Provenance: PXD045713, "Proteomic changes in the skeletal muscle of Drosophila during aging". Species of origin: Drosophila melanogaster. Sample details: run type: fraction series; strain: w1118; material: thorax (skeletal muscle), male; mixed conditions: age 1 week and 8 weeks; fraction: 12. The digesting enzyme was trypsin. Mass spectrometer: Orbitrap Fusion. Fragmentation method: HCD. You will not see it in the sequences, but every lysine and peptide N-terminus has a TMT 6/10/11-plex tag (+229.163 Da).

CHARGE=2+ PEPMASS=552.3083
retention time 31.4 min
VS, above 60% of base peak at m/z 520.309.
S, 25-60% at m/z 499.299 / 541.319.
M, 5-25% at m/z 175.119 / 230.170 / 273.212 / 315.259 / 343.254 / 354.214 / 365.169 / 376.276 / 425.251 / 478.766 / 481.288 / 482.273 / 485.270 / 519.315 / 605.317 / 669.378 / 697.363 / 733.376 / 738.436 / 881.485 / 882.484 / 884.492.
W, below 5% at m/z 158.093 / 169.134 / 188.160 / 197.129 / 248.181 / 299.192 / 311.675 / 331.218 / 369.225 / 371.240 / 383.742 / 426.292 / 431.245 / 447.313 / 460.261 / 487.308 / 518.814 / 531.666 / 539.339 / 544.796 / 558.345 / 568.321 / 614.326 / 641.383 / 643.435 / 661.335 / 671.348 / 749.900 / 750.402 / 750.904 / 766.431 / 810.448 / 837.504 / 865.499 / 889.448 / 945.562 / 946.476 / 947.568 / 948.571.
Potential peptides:
#1 LM[Oxidation]DQPVR (near certain)
Elemental formula: C44[13C]4H83N12[15N]O14S
Mass error: +1.2 ppm
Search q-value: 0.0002
Source protein: Serpin, putative (nec, Q9U5W7)
Protein positions: 401-407
Protein's organism: Drosophila melanogaster
Observed mass: 1102.602 Da
Peak assignments:
- y1-17, 158.093
- y1, 175.119
- intact tag, 230.170
- a1, 315.259
- b1, 343.254
- y3-17, 354.214
- y3, 371.240
- b2-64, 426.292
- y4-18, 481.288
- y4-17, 482.273
- y4, 499.299
- precursor-64^2, 520.309
- b3-64, 541.319
- b3, 605.317
- y5, 614.326
- b4-64, 669.378
- y6-64, 697.363
- b4, 733.376
- b5-64, 766.431
- b6-64, 865.499